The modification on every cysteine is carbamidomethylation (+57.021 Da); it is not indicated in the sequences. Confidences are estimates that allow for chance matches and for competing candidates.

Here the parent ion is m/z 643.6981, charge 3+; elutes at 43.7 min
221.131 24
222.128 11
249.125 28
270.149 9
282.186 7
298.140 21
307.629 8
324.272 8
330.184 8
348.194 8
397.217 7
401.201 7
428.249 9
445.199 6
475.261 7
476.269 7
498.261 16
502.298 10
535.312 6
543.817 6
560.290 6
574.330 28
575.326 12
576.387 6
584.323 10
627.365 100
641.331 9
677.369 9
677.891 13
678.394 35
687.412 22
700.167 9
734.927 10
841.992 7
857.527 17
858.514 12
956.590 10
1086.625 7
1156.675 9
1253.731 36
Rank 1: TFVNITPAEVGILVGKDR (confident)
Elemental formula: C87H145N23O26 | Monoisotopic mass: 1928.0731 Da | Bond coverage: 10 of 17 | Taxon: Ovis aries | Measured neutral mass: 1928.072 Da | Order not shown by the fragments: T1-F2, N4-I5, A8-E9, G11-I12, G15-R18
Fragment matches: a2 221.131 | b2 249.125 | internal-PAE 298.140 | b3-H2O 330.184 | b3 348.194 | internal-VNIT 428.249 | y4 475.261 | y5 574.330 | b5 575.326 | y12(2+) 627.365 | y13(2+) 677.891 | y6 687.412 | y8 857.527 | y9 956.590 | y11 1156.675 | y12 1253.731

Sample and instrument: Origin (species): Ovis aries. Proteomic profiling of biodegradable small-diameter tissue-engineered vascular grafts explanted from the sheep carotid artery after long-term implantation, to find molecular signatures of graft remodelling or failure. Grafts are compared with intact contralateral carotid arteries from the same animals. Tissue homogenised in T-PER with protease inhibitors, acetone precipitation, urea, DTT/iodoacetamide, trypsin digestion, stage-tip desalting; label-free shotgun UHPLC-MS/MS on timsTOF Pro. Enzyme used for proteolysis: trypsin. The data come from timsTOF Pro.